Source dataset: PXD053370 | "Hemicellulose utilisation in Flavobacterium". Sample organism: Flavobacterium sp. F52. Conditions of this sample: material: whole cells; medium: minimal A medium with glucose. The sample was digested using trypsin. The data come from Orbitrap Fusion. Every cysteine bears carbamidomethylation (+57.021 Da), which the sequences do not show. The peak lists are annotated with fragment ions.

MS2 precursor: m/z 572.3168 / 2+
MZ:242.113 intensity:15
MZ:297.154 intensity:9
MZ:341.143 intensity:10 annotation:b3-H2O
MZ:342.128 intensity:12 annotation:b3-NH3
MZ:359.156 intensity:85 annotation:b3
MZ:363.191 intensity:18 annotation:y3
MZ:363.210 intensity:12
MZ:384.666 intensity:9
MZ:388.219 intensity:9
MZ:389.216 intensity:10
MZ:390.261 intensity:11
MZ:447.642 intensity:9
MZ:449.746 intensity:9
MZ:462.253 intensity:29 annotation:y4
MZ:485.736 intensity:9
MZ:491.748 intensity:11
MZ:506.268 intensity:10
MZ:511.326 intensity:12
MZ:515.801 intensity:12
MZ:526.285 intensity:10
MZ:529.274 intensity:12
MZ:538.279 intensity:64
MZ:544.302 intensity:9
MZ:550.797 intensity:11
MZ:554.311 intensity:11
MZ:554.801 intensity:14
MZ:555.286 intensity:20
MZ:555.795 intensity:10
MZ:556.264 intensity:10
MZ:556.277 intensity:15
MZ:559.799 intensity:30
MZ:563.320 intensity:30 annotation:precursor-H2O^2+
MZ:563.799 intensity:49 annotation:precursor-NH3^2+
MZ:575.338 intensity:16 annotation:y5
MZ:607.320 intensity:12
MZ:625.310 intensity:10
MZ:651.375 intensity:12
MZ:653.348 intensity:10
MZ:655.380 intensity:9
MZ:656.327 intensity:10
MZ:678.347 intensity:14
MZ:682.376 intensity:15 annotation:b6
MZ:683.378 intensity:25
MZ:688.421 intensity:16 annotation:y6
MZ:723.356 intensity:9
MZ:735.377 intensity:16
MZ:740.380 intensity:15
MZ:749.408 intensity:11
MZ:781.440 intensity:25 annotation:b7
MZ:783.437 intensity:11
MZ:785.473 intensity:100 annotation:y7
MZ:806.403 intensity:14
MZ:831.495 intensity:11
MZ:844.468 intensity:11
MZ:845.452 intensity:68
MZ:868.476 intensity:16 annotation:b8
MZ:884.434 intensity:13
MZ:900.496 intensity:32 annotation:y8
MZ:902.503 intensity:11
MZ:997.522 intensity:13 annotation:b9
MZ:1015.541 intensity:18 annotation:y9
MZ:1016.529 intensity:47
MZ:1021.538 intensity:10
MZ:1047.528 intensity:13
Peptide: KDDPILVSEK (99%)
Mods: none
Formula: C50H86N12O18
Calculated monoisotopic mass: 1142.6183 Da
Explained intensity: 40%
Protein: Spore maturation protein B (spmB, A0AAC9GHT0)
Position in protein: 38-47
Residues whose order the peaks leave open: none